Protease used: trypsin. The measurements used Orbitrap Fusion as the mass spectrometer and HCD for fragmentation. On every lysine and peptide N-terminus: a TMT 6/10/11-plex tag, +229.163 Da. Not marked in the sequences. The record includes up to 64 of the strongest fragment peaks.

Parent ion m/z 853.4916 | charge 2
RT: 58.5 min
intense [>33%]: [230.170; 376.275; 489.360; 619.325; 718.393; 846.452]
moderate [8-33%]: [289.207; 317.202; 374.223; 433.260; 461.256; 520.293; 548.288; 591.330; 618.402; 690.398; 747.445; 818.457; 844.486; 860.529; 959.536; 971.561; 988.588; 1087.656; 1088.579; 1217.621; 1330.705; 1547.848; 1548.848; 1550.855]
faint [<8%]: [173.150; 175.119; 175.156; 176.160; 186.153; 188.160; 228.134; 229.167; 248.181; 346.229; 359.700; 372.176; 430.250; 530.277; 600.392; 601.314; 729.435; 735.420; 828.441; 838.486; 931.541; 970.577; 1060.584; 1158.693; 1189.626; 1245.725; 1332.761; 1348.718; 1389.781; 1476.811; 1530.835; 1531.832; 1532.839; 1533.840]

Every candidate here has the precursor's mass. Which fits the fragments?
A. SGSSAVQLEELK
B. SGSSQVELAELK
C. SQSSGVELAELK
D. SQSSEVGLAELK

Candidate A. b and y ions that find a matching peak: 22 for A, 14 for B, 10 for C and 10 for D.

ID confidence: 0.99
Matched peaks: int(VQ) at 228.134, whole tag at 230.170, a(1) at 289.207, b(1) at 317.202, a(2) at 346.229, int(LEE) at 372.176, b(2) at 374.223, y(1) at 376.275, a(3) at 433.260, b(3) at 461.256, y(2) at 489.360, a(4) at 520.293, b(4)-H2O at 530.277, b(4) at 548.288, a(5) at 591.330, y(3)-H2O at 600.392, b(5)-H2O at 601.314, y(3) at 618.402, b(5) at 619.325, a(6) at 690.398, b(6) at 718.393, y(4)-H2O at 729.435, y(4) at 747.445, a(7) at 818.457, b(7)-H2O at 828.441, prec-H2O++ at 844.486, b(7) at 846.452, y(5) at 860.529, a(8) at 931.541, b(8) at 959.536, y(6)-H2O at 970.577, y(6)-NH3 at 971.561, y(6) at 988.588, a(9) at 1060.584, y(7) at 1087.656, b(9) at 1088.579, y(8) at 1158.693, a(10) at 1189.626, b(10) at 1217.621, y(9) at 1245.725, b(11) at 1330.705, y(10) at 1332.761, y(11) at 1389.781